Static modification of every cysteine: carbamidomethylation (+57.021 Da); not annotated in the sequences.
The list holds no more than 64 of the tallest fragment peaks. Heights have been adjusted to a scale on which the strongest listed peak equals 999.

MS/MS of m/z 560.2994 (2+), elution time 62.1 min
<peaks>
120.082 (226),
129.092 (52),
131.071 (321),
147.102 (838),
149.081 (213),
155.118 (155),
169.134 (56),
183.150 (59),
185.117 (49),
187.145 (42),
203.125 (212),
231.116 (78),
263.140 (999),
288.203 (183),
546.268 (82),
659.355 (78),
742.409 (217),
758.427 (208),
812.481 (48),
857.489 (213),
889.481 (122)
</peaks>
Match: VMFPIEDLR, probability 0.90
Formula: C51H82N12O14S | Calculated monoisotopic mass: 1118.5794 Da | Share of listed intensity explained: 19% | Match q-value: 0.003 | Protein's organism: Brucella abortus | Measured neutral mass: 1118.584 Da
Annotated peaks:
<peaks>
120.082 (226) "Imm-F",
129.092 (52) "?",
131.071 (321) "?",
147.102 (838) "?",
149.081 (213) "?",
155.118 (155) "?",
169.134 (56) "?",
183.150 (59) "?",
185.117 (49) "?",
187.145 (42) "?",
203.125 (212) "?",
231.116 (78) "b2",
263.140 (999) "?",
288.203 (183) "y2",
546.268 (82) "?",
659.355 (78) "?",
742.409 (217) "y6",
758.427 (208) "?",
812.481 (48) "?",
857.489 (213) "?",
889.481 (122) "y7"
</peaks>

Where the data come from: Species of origin: Brucella abortus. Proteins were proteolysed with trypsin. Run on Q Exactive.